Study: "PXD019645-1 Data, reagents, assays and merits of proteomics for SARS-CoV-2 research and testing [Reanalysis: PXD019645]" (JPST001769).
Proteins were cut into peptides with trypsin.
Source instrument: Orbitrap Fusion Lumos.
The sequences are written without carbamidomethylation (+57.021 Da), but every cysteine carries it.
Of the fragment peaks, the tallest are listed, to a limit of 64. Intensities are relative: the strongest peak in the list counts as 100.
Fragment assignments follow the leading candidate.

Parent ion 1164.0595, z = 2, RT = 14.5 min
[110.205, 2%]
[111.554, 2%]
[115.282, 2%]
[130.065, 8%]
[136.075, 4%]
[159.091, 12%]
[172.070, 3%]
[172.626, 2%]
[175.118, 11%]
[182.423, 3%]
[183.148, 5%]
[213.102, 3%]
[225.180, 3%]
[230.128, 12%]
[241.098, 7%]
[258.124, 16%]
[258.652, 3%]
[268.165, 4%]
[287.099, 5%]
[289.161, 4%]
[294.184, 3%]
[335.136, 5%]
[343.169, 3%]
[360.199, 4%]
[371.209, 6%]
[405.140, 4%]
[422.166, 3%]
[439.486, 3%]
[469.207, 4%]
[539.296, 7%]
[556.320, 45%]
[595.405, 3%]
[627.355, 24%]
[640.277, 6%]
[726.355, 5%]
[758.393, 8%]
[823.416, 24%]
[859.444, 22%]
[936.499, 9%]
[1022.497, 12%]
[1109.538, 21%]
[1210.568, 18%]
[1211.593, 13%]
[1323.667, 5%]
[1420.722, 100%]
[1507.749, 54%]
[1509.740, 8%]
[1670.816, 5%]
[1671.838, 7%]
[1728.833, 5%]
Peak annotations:
m/z 175.12: y1
m/z 289.16: y2
m/z 360.20: y3
m/z 556.32: y5
m/z 627.36: y6
m/z 758.39: y7
m/z 859.44: y8
m/z 1022.50: y9
m/z 1109.54: y10
m/z 1323.67: y12
m/z 1420.72: y13
m/z 1507.75: y14
m/z 1670.82: y15
m/z 258.12: b2
m/z 371.21: b3
m/z 343.17: y3-NH3
m/z 539.30: y5-NH3
m/z 640.28: b6-NH3
m/z 230.13: a2
m/z 172.07: int(NG)
m/z 268.17: int(APV)
m/z 287.10: int(DNG)
m/z 335.14: int(NGY)
m/z 422.17: int(NGYS)
m/z 136.08: Imm-Y
m/z 159.09: Imm-W
Proposed sequence: WALDNGYSPITSYTMAPVANR, almost certain
PTMs: none; Molecular formula: C104H155N27O32S; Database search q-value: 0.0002; Observed mass: 2326.104 Da; Order not fixed by the main ion series: W1-A2, D4-G6, I10-T11, P17-V18